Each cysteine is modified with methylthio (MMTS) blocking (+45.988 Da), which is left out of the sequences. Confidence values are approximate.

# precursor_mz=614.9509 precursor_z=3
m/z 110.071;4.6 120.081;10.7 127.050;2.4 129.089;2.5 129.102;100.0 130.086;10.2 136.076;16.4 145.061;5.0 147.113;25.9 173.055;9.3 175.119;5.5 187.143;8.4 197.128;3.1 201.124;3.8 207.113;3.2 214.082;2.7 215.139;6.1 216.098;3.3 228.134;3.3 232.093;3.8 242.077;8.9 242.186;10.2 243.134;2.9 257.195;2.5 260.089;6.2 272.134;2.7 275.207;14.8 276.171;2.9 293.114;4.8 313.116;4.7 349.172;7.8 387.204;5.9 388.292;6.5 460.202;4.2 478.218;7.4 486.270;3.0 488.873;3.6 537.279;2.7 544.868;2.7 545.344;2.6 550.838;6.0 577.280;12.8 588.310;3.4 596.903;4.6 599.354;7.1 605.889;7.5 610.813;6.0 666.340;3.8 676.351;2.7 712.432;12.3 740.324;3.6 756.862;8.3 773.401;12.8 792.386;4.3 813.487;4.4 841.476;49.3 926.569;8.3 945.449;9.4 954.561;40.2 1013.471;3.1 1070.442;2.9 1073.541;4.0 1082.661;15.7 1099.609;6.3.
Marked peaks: y1-H2O 129.102, y1 147.113, Y immonium 136.076, y7 773.401, y5 577.280, F immonium 120.081, y1-NH3 130.086, y9 945.449, b2 173.055, b3-H2O 242.077, y13++ 756.862, y3 349.172, y4 478.218, b3 260.089, y11++ 610.813, y7++ 387.204, a2 145.061, b4-H2O 313.116, y14++ 792.386, y4-H2O 460.202, y10 1073.541, a3 232.093, int. GSA 216.098, b10 1070.442, y10++ 537.279, y6 676.351
Call: DGSAYEFKGDPVVESDK (very high, 99%)
Calculated mass: 1841.8319 Da
Precursor error: -0.6 ppm
Share of listed intensity explained: 51%
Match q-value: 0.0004
Precursor neutral mass: 1841.831 Da

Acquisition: Digestion of the proteins employed trypsin. Run on Orbitrap Exploris 480, fragmented with HCD.